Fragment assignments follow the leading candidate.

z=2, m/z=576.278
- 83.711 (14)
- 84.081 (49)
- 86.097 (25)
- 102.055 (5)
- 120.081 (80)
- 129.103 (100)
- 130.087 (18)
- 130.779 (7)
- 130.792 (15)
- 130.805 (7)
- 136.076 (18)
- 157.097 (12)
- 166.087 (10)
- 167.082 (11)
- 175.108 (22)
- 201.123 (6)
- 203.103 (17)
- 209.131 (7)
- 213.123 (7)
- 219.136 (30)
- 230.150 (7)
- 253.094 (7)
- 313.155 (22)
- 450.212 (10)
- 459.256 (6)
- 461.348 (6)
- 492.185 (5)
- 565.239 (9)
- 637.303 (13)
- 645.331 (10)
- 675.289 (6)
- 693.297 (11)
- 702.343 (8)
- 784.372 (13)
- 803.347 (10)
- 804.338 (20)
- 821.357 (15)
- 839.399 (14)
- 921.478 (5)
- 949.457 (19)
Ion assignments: 84.081 is imm. K-NH3, 120.081 is imm. F, 166.087 is y1, 175.108 is a2, 203.103 is b2, 230.150 is internal TK, 253.094 is internal DH, 313.155 is y2, 450.212 is y3, 459.256 is b4, 565.239 is y4, 675.289 is y5-H2O, 693.297 is y5, 702.343 is b6, 803.347 is y6-H2O, 804.338 is y6-NH3, 821.357 is y6, 839.399 is b7, 949.457 is y7
Top hit: TTKQQDHFF
P(correct): 0.99
Also possible: none found
Chemical formula: C52H74N14O16
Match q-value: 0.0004
From protein: Pleckstrin (PLEK, P08567)
Protein positions: 73-81
Precursor neutral mass: 1150.541 Da
Order not shown by the fragments: none

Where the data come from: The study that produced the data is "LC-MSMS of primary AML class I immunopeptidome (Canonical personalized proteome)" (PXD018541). The biological material was derived from Homo sapiens. About 98 million thawed leukemic blasts were snap-frozen. MHC class I peptides were immunopurified and analysed by label-free LC-MS/MS on a Q Exactive HF, mostly in two technical replicates per sample. Recorded for this sample: material: leukemic blasts; clinical group: acute myeloid leukemia; extract: MHC class I peptides. The spectra come from peptides that were not subjected to protease digestion. The instrument was Q Exactive HF.